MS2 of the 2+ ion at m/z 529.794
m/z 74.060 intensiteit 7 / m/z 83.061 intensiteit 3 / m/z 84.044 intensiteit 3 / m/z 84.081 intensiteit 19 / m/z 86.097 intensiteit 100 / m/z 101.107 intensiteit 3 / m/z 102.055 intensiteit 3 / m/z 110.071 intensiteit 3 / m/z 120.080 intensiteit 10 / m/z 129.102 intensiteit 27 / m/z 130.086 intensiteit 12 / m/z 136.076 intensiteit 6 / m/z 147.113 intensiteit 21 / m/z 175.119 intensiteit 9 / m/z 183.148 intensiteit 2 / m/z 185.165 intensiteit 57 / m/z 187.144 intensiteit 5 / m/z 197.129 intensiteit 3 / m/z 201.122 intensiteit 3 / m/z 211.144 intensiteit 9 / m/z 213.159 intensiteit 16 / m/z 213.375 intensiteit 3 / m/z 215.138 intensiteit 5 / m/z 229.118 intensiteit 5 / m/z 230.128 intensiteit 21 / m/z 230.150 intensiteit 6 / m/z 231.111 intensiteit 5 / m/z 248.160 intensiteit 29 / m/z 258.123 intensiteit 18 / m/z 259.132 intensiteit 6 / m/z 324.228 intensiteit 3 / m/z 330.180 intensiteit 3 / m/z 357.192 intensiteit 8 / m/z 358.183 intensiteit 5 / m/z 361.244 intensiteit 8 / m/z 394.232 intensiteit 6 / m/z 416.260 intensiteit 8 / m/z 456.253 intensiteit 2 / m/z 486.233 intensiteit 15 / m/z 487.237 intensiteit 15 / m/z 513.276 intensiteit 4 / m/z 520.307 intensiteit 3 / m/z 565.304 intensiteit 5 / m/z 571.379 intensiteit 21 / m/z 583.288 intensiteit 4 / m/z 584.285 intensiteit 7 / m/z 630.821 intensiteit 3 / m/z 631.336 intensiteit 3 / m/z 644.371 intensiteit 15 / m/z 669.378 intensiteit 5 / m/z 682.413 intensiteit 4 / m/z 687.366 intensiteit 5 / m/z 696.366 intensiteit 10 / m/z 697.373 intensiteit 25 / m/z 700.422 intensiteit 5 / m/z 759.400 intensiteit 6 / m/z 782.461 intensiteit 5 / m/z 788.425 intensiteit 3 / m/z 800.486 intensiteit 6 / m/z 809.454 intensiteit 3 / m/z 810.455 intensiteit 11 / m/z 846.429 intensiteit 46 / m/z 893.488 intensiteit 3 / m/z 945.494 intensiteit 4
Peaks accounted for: 84.044 = imm Q-NH3 | 86.097 = imm L/I | 175.119 = y1 | 185.165 = a2 | 213.159 = b2 | 416.260 = y3 | 513.276 = y4-H2O | 644.371 = y5 | 759.400 = y6 | 846.429 = y7 | 945.494 = y8
Suggested sequence: LVSDLDQLR (confidence 99%)
Elemental formula: C45H79N13O16
Calculated mass: 1057.5768 Da
Cleavages seen: 6 of 8
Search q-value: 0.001

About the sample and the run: The sample under study is from Maribacter sp. MAR_2009_72. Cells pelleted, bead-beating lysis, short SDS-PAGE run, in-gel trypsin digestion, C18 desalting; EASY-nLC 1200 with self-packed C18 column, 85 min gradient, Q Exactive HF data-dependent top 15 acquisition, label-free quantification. Enzyme: trypsin. Recorded with HCD fragmentation (instrument: Q Exactive HF).